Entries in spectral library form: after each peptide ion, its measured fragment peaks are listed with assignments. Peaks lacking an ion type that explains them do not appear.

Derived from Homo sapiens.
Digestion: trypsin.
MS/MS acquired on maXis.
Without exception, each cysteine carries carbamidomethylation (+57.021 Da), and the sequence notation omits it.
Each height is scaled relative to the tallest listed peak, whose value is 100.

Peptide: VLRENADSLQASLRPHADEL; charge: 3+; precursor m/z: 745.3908
(681.3230,15%) y6+
(777.4230,28%) b14++
(798.4000,8%) b7+
(867.4310,12%) b8-H2O+
(885.4410,21%) b8+
(950.5190,11%) y8+
(980.5230,10%) b9-H2O+
(998.5190,20%) b9+
(1037.5320,10%) y9+
(1108.5780,14%) y10+
(1236.6370,26%) y11+
(1787.9530,19%) b16+
(1974.0520,26%) b18+
(2103.0701,100%) b19+
Conf.: almost certain